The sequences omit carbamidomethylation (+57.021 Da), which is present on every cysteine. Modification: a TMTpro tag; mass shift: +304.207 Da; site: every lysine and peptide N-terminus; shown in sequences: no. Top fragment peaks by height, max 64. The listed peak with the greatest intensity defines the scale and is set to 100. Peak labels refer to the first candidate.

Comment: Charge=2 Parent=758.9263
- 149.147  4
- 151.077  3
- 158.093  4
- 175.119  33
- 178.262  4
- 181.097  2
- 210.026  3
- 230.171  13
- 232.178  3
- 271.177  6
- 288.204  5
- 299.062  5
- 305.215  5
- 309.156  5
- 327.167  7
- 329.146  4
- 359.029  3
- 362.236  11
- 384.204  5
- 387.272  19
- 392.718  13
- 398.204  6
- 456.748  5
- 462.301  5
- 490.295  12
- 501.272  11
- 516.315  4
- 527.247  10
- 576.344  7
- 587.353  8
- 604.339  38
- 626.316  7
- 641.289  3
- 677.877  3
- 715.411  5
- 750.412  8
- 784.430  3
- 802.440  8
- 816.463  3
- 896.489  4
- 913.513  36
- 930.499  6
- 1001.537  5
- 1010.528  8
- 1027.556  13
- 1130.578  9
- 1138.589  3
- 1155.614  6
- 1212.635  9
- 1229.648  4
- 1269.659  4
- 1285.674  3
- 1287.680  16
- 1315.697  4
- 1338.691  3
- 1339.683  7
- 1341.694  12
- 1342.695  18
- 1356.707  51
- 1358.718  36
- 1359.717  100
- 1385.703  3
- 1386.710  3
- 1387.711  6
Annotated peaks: b3 (604.339), y8 (913.513), y1 (175.119), y3 (387.272), y9 (1027.556), b2 (490.295), b1 (362.236), int(PTQAE) (527.247), b8 (1130.578), y9-17 (1010.528), b5 (802.440), y5 (587.353), parent-17(2+) (750.412), int(PTQ) (327.167), a3 (576.344), int(PTQAEV) (626.316), b6 (930.499), y2-17 (271.177), int(PTQA) (398.204), y10 (1155.614), a2 (462.301), y6 (715.411), int(PTQ-18) (309.156), intact tag (305.215), y2 (288.204), b7 (1001.537), y4 (516.315), y1-17 (158.093), y8-17 (896.489), int(QAE) (329.146), b9 (1229.648), y10-17 (1138.589), b5-18 (784.430), y7 (816.463)
Assignment: GQNPTQAEVLR [high]
Formula: C58[13C]7H110N18[15N]2O21; Calculated mass: 1515.8330 Da; Mass error: +3.3 ppm; Bond coverage: 10 of 10; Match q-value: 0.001; Protein: Myosin light chain 3 (Myl3, P09542); Organism: Mus musculus; Precursor neutral mass: 1515.838 Da; Peptide ends: one end was not made by the enzyme; Order not shown by the fragments: none

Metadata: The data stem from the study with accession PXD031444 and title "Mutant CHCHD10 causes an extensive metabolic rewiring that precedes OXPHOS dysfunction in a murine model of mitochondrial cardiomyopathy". Organism: Mus musculus. Sample conditions: material: heart. Digested with trypsin. The peptide ions were fragmented by HCD; the mass spectrometer was Orbitrap Fusion Lumos.